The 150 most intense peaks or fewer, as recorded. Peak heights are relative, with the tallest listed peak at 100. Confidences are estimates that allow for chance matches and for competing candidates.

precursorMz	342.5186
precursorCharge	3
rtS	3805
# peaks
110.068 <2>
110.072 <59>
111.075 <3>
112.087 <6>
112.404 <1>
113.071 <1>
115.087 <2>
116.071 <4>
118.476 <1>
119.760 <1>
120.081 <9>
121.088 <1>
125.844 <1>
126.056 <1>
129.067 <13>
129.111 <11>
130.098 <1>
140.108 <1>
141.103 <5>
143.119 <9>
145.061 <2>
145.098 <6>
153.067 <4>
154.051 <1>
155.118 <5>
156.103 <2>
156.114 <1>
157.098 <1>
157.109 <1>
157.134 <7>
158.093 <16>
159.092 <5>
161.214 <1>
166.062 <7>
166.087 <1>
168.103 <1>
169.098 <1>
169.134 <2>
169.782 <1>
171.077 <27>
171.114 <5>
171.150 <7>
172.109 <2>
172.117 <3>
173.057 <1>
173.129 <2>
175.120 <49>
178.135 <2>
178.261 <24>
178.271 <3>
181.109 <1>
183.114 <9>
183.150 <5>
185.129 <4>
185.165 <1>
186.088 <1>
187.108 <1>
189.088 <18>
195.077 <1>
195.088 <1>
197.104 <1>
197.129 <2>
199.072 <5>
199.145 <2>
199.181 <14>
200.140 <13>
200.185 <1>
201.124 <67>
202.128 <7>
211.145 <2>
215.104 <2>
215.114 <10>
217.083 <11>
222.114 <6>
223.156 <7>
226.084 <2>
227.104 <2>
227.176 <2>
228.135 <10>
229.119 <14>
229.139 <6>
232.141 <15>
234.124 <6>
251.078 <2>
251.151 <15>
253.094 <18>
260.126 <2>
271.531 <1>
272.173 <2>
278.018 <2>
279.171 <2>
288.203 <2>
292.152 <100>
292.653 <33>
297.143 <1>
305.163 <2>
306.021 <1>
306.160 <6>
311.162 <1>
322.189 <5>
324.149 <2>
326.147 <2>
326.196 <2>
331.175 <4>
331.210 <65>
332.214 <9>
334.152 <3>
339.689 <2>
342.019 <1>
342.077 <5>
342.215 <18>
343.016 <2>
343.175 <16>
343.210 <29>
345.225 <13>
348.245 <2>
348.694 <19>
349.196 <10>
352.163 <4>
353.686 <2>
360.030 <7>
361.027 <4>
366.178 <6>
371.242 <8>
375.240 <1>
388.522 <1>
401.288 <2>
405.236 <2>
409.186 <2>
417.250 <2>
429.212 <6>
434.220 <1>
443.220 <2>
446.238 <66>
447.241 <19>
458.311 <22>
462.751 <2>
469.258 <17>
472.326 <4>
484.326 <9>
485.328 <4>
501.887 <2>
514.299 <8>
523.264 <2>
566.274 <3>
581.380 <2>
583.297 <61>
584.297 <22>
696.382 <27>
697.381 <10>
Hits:
1. TDILHDVGR: 99%
Molecular formula: C43H72N14O15
Calculated monoisotopic mass: 1024.5302 Da
Intensity explained: 62%
Bonds covered: 8 of 8
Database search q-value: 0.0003
Protein match: Xanthine dehydrogenase protein (xdhB, Q2K5J5)
Organism: Rhizobium etli
Stretches of unproven order: none
Interpreted peaks: y1 +R = 175.120 | y2 +G = 232.141 | y3 +V = 331.210 | y4 +D = 446.238 | y5 +H = 583.297 | y5++ = 292.152 | y6 +L = 696.382 | y6++ = 348.694 | y7++ +I = 405.236 | y8++ +D = 462.751 | b2 +TD = 217.083 | y1-H2O = 157.109 | y1-NH3 = 158.093 | y2-NH3 = 215.114 | y4-NH3 = 429.212 | y5-NH3 = 566.274 | y6-H2O++ = 339.689 | b2-H2O = 199.072 | a2 = 189.088 | int VG = 157.098 | int DV-CO = 187.108 | int IL-CO = 199.181 | int DI-CO = 201.124 | int DV = 215.104 | int LH-CO = 223.156 | int IL = 227.176 | int DI = 229.119 | int LH = 251.151 | int HD = 253.094 | int HDV = 352.163 | int LHD = 366.178 | int HDVG = 409.186 | Imm-H = 110.072 | Imm-R-NH3 = 112.087 | Imm-H isotope = 111.075 | int IL-CO isotope = 200.185 | int DI-CO isotope = 202.128 | y5++ isotope = 292.653 | y3 isotope = 332.214 | y6++ isotope = 349.196 | y4 isotope = 447.241 | y5 isotope = 584.297 | y6 isotope = 697.381

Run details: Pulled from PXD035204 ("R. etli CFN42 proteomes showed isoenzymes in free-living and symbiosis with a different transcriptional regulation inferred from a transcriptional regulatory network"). Organism: Rhizobium etli CFN 42. The sample: strain: CFN42; material: bacteroids from root nodules; setting: symbiosis with Phaseolus vulgaris; time: 18 days post-inoculation. The digest was prepared with trypsin. Note that the data were acquired on LTQ with HCD fragmentation.